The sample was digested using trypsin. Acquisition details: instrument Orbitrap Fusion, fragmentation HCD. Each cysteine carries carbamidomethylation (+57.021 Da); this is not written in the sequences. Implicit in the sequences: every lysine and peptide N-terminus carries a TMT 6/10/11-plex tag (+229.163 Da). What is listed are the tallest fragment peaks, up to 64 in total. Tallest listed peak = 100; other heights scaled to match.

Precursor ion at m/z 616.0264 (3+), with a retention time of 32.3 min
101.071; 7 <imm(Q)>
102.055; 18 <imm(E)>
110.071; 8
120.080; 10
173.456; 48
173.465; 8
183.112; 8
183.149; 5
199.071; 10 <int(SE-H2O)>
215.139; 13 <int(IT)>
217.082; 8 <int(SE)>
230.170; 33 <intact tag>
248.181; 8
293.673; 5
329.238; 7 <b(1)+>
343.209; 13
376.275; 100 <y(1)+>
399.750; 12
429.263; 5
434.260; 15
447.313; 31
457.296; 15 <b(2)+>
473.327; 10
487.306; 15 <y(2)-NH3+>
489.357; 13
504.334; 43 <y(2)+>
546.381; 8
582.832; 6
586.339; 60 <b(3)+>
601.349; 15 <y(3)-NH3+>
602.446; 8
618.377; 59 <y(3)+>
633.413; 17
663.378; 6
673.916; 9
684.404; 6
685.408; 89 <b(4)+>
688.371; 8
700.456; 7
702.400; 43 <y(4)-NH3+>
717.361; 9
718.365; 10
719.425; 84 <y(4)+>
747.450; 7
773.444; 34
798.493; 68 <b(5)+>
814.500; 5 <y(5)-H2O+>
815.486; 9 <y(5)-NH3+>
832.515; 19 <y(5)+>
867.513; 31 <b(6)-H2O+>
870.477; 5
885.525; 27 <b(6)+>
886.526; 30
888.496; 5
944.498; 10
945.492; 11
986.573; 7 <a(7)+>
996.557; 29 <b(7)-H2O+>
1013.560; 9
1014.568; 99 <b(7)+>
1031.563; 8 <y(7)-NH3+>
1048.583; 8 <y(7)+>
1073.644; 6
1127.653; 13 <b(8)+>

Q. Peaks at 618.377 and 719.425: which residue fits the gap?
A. The residue matching the gap of 101.048 is threonine (T), residue mass 101.048.

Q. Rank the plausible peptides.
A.
  VQEVLSEITNQK (prob. 99%)
Apparently also in the isolation window: IVMEAIQQASVAK (3+), giving 447.31 [y(2)+]; 546.38 [y(3)+]; 633.41 [y(4)+]; 773.44 [b(5)+]; 886.53 [b(6)+]; 1073.64 [y(8)+]